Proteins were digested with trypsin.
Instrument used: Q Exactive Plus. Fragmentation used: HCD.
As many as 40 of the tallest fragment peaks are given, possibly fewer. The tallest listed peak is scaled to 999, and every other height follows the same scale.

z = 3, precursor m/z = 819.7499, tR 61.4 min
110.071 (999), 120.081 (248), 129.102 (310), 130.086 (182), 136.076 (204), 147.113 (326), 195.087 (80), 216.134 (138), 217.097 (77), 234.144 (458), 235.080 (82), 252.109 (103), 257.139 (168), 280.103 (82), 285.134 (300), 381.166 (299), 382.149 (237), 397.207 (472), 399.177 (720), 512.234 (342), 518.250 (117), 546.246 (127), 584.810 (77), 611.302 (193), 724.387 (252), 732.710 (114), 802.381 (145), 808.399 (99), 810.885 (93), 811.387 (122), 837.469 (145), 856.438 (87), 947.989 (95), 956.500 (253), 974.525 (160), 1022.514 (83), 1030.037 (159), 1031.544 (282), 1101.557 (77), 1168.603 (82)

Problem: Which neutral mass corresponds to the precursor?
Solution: Neutral mass = 3 × (m/z − 1.00728) = 2456.228 Da.

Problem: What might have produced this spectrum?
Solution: FNHFSLTLNTNHGHILVDYSK (confidence 99%)

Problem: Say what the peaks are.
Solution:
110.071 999 immonium H
120.081 248 immonium F
129.102 310 y1-H2O
130.086 182 y1-NH3
136.076 204 immonium Y
147.113 326 y1
195.087 80 HG internal
216.134 138 y2-H2O
217.097 77 n/a
234.144 458 y2
235.080 82 n/a
252.109 103 NH internal
257.139 168 HF-CO internal
280.103 82 n/a
285.134 300 HF internal
381.166 299 b3-H2O
382.149 237 b3-NH3
397.207 472 y3
399.177 720 b3
512.234 342 y4
518.250 117 a4
546.246 127 b4
584.810 77 y10 2+
611.302 193 y5
724.387 252 y6
732.710 114 y19 3+
802.381 145 b14-NH3 2+
808.399 99 n/a
810.885 93 b14 2+
811.387 122 b14 2+ 13C
837.469 145 y7
856.438 87 y15 2+
947.989 95 y17-NH3 2+
956.500 253 y17 2+
974.525 160 y8
1022.514 83 b18-NH3 2+
1030.037 159 y18 2+
1031.544 282 y9
1101.557 77 n/a
1168.603 82 y10